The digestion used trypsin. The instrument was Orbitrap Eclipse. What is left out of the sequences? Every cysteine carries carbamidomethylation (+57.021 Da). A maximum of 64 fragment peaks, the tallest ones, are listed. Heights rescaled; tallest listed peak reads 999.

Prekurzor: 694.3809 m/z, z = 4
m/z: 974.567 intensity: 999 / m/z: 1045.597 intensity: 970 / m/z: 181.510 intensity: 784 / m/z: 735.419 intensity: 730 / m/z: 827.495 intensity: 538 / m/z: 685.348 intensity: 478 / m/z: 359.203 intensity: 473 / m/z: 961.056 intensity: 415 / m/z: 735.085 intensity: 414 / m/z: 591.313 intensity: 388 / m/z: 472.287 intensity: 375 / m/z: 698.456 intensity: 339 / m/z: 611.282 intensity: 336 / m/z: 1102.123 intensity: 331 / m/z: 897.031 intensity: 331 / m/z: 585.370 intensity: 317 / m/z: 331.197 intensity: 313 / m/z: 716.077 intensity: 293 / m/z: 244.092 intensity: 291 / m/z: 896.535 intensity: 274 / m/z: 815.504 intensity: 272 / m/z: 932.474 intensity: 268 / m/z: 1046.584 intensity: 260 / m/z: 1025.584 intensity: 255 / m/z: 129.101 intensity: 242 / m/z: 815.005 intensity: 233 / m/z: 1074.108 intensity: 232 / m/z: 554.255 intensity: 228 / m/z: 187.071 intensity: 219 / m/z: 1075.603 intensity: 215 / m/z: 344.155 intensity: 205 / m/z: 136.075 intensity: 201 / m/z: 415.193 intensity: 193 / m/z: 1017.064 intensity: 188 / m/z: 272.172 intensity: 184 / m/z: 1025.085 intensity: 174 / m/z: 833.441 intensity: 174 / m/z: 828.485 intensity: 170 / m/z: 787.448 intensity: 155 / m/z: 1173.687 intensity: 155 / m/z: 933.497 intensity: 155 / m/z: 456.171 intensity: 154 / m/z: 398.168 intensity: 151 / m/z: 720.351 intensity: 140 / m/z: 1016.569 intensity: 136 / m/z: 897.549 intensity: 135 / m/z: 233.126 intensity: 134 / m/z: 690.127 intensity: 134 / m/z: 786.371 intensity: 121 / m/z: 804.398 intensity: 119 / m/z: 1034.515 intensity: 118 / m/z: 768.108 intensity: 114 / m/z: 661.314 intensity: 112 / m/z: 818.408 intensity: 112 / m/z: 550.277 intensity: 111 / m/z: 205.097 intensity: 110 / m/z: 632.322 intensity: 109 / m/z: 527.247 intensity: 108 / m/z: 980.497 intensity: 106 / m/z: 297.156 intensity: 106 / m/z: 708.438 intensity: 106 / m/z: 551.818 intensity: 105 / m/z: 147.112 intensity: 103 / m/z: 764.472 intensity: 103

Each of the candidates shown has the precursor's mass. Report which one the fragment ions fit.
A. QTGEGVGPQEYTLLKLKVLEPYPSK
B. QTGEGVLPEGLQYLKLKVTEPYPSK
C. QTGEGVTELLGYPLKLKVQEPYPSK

A, peptide QTGEGVGPQEYTLLKLKVLEPYPSK. Match counts for b and y ions: 15 for A, 9 for B and 8 for C.

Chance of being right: 99%
Explained peaks:
y19(3+) 13C 735.419
y16(2+) 961.056
y19(3+) 735.085
y5 591.313
b7-H2O 611.282
y19(2+) 1102.123
y15(2+) 13C 897.031
y3 331.197
y18(3+) 716.077
internal GEG 244.092
y15(2+) 896.535
y14(2+) 13C 815.504
y17(2+) 13C 1025.584
y1-H2O 129.101
y14(2+) 815.005
b6-H2O 554.255
imm. Y 136.075
y17-NH3(2+) 13C 1017.064
y17(2+) 1025.085
y7 833.441
y10 1173.687
b5-NH3 456.171
b4-H2O 398.168
y6 720.351
y17-NH3(2+) 1016.569
prec-NH3(4+) 690.127
y20(3+) 768.108
y1 147.112
y13(2+) 764.472
Probable second peptide in the scan: ASGQAFELILSPR, 2+, precursor 694.88. Ions: y2 272.172, b4 344.155, y3 359.203, b5 415.193, y4 472.287, y5 585.370, y6 698.456, y7 827.495, y8 974.567, y9 1045.597